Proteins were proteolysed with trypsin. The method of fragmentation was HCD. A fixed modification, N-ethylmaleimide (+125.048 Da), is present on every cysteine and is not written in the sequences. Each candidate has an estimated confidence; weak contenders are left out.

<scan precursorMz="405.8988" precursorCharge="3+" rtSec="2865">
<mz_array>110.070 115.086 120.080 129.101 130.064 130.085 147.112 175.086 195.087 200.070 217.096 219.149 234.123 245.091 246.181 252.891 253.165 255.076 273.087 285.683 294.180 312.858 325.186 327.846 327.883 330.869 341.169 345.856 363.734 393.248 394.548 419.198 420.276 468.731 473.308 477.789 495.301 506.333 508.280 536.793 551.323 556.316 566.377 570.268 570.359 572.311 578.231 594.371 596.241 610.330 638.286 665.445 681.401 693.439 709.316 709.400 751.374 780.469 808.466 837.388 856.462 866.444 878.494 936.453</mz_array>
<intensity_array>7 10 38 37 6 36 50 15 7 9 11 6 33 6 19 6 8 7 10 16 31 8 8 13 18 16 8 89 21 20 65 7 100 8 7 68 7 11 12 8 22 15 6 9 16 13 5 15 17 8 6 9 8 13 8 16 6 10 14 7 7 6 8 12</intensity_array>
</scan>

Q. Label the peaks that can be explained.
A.
147.112 y1 +K
246.181 y2 +V
473.308 y5 +GAV
570.359 y6 +P
285.683 y6^2
363.734 y7^2 +R
420.276 y8^2 +L
477.789 y9^2 +D
551.323 y10^2 +F
129.101 y1-H2O
130.085 y1-NH3
245.091 b2-NH3
234.123 a2
325.186 int. PGAV
120.080 imm F

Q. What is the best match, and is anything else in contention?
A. NFDLRPGAVVK (secure)